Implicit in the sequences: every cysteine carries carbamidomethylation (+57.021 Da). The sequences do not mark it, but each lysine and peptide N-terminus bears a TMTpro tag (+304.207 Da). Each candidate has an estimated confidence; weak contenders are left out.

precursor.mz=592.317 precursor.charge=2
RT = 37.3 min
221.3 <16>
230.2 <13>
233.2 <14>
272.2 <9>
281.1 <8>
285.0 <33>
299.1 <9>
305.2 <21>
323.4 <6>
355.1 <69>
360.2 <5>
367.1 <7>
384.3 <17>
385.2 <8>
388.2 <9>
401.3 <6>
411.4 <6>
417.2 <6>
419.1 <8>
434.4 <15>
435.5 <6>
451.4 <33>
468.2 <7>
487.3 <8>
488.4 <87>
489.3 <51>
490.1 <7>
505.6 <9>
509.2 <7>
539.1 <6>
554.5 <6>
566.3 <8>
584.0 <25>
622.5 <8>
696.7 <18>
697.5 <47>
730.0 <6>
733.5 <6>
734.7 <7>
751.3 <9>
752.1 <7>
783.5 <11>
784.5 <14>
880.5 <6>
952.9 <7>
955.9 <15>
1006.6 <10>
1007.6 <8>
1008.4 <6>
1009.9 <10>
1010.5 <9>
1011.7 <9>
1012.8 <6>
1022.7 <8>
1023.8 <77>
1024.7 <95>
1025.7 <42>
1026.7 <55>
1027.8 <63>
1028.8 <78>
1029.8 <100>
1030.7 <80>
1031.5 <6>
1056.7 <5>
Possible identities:
- EAIDEFR (prob. 75%)
- YLDSPER (prob. 5%)
- something unlisted (prob. 20%)
The fragments do not clearly separate these candidates.
Ions assigned under the best match: y3 +EFR (451.4); y4 +D (566.3); b1 +E (434.4); b4 +AID (733.5); y2-NH3 (305.2); b2-H2O (487.3); b1+i (435.5)

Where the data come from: The sample was taken from Mus musculus. The sample: material: cerebellum; tmt mix: wild type and Fmr1 knockout. For digestion, trypsin was used. Fragmentation by HCD; spectra measured on Orbitrap Eclipse. Expect fragment mass errors of up to 0.5 m/z.